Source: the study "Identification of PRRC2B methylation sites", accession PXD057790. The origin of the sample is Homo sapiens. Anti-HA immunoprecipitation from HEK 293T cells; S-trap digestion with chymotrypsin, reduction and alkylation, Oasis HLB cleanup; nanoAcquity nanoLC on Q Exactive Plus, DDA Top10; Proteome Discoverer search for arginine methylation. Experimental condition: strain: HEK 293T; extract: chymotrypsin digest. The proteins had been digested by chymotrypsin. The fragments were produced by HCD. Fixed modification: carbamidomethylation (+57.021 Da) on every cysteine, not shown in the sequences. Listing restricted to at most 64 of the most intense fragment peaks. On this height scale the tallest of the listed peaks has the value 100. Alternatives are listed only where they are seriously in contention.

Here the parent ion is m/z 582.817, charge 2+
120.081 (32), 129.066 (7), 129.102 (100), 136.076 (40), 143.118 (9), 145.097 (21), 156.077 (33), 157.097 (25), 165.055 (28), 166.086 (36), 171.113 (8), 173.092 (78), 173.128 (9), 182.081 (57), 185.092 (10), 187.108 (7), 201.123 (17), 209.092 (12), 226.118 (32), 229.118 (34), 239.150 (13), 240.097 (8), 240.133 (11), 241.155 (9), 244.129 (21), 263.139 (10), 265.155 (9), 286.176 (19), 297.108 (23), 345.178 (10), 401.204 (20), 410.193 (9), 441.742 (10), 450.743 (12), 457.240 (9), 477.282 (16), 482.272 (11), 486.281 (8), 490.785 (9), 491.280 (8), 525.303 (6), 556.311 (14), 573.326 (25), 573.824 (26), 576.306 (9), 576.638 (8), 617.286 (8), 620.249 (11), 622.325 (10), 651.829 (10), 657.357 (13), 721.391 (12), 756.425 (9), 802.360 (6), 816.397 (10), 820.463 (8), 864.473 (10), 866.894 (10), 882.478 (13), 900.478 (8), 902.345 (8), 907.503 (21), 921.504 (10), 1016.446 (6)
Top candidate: DKTVVNKDVF - 99%
Modified residues: none
Molecular formula: C52H85N13O17
Intensity explained: 21%
Backbone bonds with an ion: 8 of 9
Neutral mass: 1163.619 Da
Explained peaks: imm. F = 120.08; y1 = 166.09; b2-H2O = 226.12; b2 = 244.13; y2 = 265.16; b3 = 345.18; b8-H2O++ = 441.74; b8++ = 450.74; int. VNKD = 457.24; y9++ = 525.30; y5 = 622.33; b6 = 657.36; y6 = 721.39; y7 = 820.46; b8 = 900.48; y8 = 921.50